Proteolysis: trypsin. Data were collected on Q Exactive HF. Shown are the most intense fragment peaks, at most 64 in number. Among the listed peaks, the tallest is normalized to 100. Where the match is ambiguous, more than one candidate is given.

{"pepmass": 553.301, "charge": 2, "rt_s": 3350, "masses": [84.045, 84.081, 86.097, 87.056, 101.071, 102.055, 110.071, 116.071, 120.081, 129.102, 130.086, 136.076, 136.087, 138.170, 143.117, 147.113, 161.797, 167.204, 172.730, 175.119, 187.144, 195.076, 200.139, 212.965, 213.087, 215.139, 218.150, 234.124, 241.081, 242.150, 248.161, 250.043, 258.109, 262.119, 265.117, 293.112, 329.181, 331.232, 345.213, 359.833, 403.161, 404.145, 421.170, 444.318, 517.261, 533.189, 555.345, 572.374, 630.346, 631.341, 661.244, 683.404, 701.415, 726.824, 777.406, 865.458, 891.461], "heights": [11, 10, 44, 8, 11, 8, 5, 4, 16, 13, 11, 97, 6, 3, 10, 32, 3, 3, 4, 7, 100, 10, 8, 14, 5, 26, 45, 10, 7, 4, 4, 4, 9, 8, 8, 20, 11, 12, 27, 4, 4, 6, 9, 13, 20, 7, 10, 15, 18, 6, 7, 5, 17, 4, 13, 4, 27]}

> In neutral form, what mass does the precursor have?
That works out to 1104.587 Da: (m/z − 1.00728) × 2.

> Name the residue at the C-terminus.
Lysine (K)

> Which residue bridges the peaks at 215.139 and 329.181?
The difference is 114.042, which corresponds to asparagine (N), residue mass 114.043.

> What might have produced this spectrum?
TLNFLGDPTK, probability 99%

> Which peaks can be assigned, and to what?
84.081 = imm K-NH3; 86.097 = imm L/I; 87.056 = imm N; 120.081 = imm F; 129.102 = y1-H2O; 130.086 = y1-NH3; 147.113 = y1; 187.144 = a2; 213.087 = int DP; 215.139 = b2; 234.124 = int NF-CO; 248.161 = y2; 262.119 = int NF; 329.181 = b3; 345.213 = y3; 517.261 = y5; 630.346 = y6; 777.406 = y7; 891.461 = y8

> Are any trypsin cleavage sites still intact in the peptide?
None present.

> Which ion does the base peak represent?
That peak, m/z 187.144, is a2: the first 2 residues (TL), charge 1+, minus CO.

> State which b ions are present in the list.
b2 and b3.

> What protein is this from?
Carboxylic ester hydrolase (BREH1, F6RL89), residues 305 to 314.